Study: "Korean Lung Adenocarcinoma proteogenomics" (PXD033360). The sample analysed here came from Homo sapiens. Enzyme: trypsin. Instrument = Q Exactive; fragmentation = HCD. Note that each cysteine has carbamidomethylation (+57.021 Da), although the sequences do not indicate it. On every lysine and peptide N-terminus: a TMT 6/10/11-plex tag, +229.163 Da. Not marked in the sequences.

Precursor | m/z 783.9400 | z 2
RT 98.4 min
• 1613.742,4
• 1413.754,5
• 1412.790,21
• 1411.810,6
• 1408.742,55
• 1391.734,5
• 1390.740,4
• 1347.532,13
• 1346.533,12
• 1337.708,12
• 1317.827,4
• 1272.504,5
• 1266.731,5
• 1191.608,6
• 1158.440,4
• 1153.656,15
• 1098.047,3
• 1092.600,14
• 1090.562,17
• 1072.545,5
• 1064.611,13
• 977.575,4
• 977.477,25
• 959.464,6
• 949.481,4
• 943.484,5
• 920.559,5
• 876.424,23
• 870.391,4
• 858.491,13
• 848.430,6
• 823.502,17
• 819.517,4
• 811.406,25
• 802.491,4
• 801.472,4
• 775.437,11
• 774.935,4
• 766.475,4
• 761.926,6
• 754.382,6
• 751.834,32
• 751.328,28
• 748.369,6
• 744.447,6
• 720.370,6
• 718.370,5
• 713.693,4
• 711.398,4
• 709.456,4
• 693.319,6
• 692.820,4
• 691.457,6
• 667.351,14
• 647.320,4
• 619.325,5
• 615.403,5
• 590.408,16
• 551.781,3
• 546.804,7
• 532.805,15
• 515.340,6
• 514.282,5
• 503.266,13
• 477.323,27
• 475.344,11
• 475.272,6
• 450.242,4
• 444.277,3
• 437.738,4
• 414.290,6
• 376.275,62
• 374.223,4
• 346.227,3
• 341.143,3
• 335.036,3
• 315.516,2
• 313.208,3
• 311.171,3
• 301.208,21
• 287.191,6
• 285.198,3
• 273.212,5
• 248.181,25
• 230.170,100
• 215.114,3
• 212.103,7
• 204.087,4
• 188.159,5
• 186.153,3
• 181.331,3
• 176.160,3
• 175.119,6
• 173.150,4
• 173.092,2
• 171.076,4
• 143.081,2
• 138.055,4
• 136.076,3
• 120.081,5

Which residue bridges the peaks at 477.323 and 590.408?
The spacing of 113.085 matches leucine or isoleucine (L/I), whose residue mass is 113.084.

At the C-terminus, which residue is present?
Residue: lysine (K).

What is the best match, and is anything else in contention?
GSEGSTQTLTK
P(correct): 99%
Lower-ranked matches: none

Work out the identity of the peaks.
[(230.170, "cleaved tag"), (287.191, "b1"), (346.227, "a2"), (374.223, "b2"), (376.275, "y1"), (475.272, "a3"), (477.323, "y2"), (503.266, "b3"), (532.805, "y8++"), (590.408, "y3"), (619.325, "a5"), (647.320, "b5"), (691.457, "y4"), (720.370, "a6"), (748.369, "b6"), (774.935, "parent-H2O++"), (775.437, "parent-NH3++"), (802.491, "y5-NH3"), (819.517, "y5"), (848.430, "a7"), (876.424, "b7"), (920.559, "y6"), (949.481, "a8"), (959.464, "b8-H2O"), (977.477, "b8"), (1064.611, "y8"), (1072.545, "b9-H2O"), (1090.562, "b9"), (1191.608, "b10")]